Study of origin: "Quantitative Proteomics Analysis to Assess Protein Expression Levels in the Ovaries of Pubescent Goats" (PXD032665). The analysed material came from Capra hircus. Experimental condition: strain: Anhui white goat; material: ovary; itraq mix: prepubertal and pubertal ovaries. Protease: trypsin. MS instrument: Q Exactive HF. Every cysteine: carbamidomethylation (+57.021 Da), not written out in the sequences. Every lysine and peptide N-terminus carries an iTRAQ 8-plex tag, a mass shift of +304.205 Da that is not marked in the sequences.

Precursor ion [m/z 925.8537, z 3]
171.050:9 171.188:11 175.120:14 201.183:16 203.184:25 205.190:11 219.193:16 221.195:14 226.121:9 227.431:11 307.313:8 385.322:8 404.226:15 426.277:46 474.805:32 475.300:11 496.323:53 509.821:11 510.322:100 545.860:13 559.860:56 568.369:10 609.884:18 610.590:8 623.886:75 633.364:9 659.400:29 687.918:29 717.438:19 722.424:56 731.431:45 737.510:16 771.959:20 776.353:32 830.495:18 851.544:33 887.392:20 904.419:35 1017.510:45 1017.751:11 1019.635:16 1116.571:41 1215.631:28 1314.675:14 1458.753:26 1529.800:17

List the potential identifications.
KNPAVQAGSVVVLQGGEETQR - 0.99

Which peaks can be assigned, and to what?
- y1, 175.120
- y3, 404.226
- b2^2+, 426.277
- b3^2+, 474.805
- b4^2+, 510.322
- b5^2+, 559.860
- b6^2+, 623.886
- b7^2+, 659.400
- b8^2+, 687.918
- b9-18^2+, 722.424
- b9^2+, 731.431
- b1, 737.510
- b10-18^2+, 771.959
- y7, 776.353
- b11^2+, 830.495
- b2, 851.544
- y8-17, 887.392
- y8, 904.419
- y9, 1017.510
- b4, 1019.635
- y10, 1116.571
- y11, 1215.631
- y12, 1314.675
- y14, 1458.753
- y15, 1529.800

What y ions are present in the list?
y1, y3, y7, y8, y9, y10, y11, y12, y14 and y15.

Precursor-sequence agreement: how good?
Theoretical m/z 925.8573; mass error -3.9 ppm.

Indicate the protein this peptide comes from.
Xaa-Pro dipeptidase (PEPD, A0A452ES46), residues 36 to 56.